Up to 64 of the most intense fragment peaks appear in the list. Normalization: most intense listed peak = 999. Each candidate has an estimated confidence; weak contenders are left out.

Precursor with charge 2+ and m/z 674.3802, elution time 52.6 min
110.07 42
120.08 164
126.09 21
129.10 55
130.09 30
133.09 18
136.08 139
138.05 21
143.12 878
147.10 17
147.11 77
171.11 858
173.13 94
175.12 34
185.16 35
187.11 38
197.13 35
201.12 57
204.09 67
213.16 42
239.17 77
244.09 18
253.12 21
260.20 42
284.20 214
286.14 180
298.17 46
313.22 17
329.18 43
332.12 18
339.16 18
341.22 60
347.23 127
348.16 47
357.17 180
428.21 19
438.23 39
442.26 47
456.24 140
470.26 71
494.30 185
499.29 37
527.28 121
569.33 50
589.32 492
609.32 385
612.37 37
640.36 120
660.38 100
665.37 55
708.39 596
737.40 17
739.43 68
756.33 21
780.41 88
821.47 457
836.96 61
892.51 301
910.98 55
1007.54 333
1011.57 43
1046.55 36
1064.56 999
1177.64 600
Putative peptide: AVLGDALVDFSLK
Certainty: 99%
Modifications: none
Molecular formula: C62H102N14O19
Calculated monoisotopic mass: 1346.7446 Da
Error: +0.9 ppm
Matched intensity: 86%
Backbone bonds with an ion: 11 of 12
From protein: Plasma protease C1 inhibitor (SERPING1, P05155)
Taxon: Homo sapiens
Order not fixed by the main ion series: A1-V2
Annotation:
110.07 42 unassigned
120.08 164 Imm-F
126.09 21 unassigned
129.10 55 y1-H2O
130.09 30 y1-NH3
133.09 18 unassigned
136.08 139 unassigned
138.05 21 unassigned
143.12 878 a2
147.10 17 unassigned
147.11 77 y1
171.11 858 b2
173.13 94 int(SL-CO)
175.12 34 unassigned
185.16 35 int(VL-CO)
187.11 38 unassigned
197.13 35 unassigned
201.12 57 int(SL)
204.09 67 unassigned
213.16 42 int(VL)
239.17 77 unassigned
244.09 18 int(GDA)
253.12 21 unassigned
260.20 42 y2
284.20 214 b3
286.14 180 int(LGD)
298.17 46 unassigned
313.22 17 a4
329.18 43 unassigned
332.12 18 unassigned
339.16 18 unassigned
341.22 60 b4
347.23 127 y3
348.16 47 unassigned
357.17 180 int(LGDA)
428.21 19 unassigned
438.23 39 b5-H2O
442.26 47 unassigned
456.24 140 b5
470.26 71 unassigned
494.30 185 y4
499.29 37 a6
527.28 121 b6
569.33 50 unassigned
589.32 492 y11(2+)
609.32 385 y5
612.37 37 a7
640.36 120 b7
660.38 100 unassigned
665.37 55 parent-H2O(2+)
708.39 596 y6
737.40 17 unassigned
739.43 68 b8
756.33 21 unassigned
780.41 88 unassigned
821.47 457 y7
836.96 61 unassigned
892.51 301 y8
910.98 55 unassigned
1007.54 333 y9
1011.57 43 unassigned
1046.55 36 y10-H2O
1064.56 999 y10
1177.64 600 y11

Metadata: The sample was obtained from Homo sapiens. Sample conditions: material: urine. Fragmentation mode: HCD.